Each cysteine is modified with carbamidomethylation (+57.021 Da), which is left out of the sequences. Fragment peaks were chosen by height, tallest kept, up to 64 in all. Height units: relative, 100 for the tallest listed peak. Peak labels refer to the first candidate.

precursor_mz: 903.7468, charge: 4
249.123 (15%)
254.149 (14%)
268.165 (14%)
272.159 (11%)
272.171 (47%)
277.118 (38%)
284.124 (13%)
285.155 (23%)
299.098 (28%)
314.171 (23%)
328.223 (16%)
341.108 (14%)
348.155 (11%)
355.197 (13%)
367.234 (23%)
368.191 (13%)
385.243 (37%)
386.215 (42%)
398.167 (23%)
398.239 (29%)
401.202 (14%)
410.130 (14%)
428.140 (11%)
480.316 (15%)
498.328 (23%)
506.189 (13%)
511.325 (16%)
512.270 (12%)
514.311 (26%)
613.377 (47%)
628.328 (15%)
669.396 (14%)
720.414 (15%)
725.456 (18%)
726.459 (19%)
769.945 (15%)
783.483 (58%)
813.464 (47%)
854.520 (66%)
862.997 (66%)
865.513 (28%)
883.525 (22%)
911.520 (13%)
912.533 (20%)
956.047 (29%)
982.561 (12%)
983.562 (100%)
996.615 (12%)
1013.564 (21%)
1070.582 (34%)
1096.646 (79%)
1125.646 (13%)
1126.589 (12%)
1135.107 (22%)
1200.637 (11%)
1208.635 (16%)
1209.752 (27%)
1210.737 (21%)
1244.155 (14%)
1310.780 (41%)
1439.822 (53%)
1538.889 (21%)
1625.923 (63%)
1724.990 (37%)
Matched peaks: y2+ at 272.171, y3+ at 386.215, y4+ at 514.311, y5+ at 613.377, y6+ at 726.459, y7+ at 783.483, y8+ at 854.520, y9+ at 983.562, y10+ at 1096.646, y12+ at 1310.780, y13+ at 1439.822, y13++ at 720.414, y14+ at 1538.889, y14++ at 769.945, y15+ at 1625.923, y15++ at 813.464, y16+ at 1724.990, y16++ at 862.997, y17++ at 912.533, y18++ at 956.047, y19++ at 1013.564, y20++ at 1070.582, y21++ at 1135.107, y22++ at 1208.635, y23++ at 1244.155, b3+ at 328.223, b4+ at 385.243, b5+ at 498.328, b7+ at 725.456, b9+ at 883.525, b10+ at 996.615, b11+ at 1125.646, y21-NH3++ at 1126.589, b4-H2O+ at 367.234, b5-H2O+ at 480.316, b9-H2O+ at 865.513, internal-FE-CO at 249.123, internal-LSA-H2O at 254.149, internal-LSA at 272.159, internal-FE at 277.118, internal-GIN at 285.155, internal-ALE at 314.171, internal-EAF at 348.155, internal-IGIN at 398.239, internal-SALE at 401.202, internal-FEND at 506.189
Hits:
* TIIGINLSALEAFENDSVVSVETLIEAGIVKNPR [99%]
Elemental formula: C160H267N41O53; Monoisotopic mass: 3610.9458 Da; Mass error: +3.4 ppm; Intensity explained: 83%; Cleavages seen: 27 of 33; Source protein: Large ribosomal subunit protein uL15 (rplO, C7GCY5); Location: 73-106; Neutral mass: 3610.958 Da; Residues whose order the peaks leave open: T1-I3, N6-L7, S8-A9, T23-L24, P33-R34

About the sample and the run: The biological source of the sample is Roseburia intestinalis L1-82. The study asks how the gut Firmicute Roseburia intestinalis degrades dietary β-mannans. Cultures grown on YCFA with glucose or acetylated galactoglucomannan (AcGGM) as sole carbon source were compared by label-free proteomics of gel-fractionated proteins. Experimental condition: strain: L1-82; genome: PRJNA30005; medium: YCFA with 0.5% glucose; time: mid-exponential phase. Digest: trypsin. Fragmentation was carried out by HCD, with Q Exactive as the instrument.